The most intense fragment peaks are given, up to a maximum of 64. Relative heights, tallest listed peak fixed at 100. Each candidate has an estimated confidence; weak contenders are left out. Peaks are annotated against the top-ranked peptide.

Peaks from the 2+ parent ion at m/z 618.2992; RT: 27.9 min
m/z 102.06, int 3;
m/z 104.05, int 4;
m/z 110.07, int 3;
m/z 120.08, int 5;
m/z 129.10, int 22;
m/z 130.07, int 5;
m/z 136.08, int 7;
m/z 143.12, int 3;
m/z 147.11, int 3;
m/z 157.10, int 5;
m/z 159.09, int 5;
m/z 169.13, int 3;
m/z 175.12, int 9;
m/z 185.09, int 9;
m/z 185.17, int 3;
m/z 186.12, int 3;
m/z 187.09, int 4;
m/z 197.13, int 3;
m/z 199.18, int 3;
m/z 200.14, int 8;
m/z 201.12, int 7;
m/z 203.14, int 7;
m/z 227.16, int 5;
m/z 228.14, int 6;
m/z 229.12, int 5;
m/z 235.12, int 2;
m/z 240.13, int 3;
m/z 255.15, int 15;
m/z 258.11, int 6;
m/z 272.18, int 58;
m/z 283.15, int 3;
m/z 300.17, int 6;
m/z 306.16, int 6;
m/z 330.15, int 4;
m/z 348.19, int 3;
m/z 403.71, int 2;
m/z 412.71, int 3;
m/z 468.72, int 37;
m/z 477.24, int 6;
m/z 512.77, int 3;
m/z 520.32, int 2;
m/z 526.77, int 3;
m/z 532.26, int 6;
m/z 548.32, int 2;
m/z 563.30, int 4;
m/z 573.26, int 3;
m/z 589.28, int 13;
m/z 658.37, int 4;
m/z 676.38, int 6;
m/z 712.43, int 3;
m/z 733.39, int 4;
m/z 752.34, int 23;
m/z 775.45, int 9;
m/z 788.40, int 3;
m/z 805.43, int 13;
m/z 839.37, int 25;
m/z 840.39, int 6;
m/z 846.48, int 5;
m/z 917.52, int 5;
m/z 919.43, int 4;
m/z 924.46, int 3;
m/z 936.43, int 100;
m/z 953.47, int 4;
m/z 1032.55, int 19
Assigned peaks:
Imm-E: 102.06
Imm-M: 104.05
Imm-Y: 136.08
PS-CO internal: 157.10
Imm-W: 159.09
y1: 175.12
PS internal: 185.09
a2: 272.18
b2: 300.17
y2: 306.16
y8²⁺: 468.72
y4: 532.26
y5: 589.28
y6: 752.34
y7: 839.37
y8: 936.43
Proposed peptide: WIPSYGPEMR
Posterior probability: 99%
Lower-ranked matches: none found
Modifications: none; Mass error: +2.7 ppm; Residues the ladder does not order: W1-I2, P7-E8

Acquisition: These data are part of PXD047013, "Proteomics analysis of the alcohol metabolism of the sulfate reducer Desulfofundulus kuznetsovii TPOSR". Sample organism: Desulfofundulus sp. TPOSR. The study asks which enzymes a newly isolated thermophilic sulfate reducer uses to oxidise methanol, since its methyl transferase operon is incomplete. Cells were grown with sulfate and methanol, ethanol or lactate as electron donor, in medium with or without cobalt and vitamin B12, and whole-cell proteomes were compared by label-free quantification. The sample: strain: TPOSR (DSM 110707); genome: GCF_011393055.1; material: cells; treatment: lactate (20 mM) as electron donor; time: mid-exponential phase. The enzyme used for digestion was trypsin. Spectra from Orbitrap Exploris 480, fragmentation method HCD.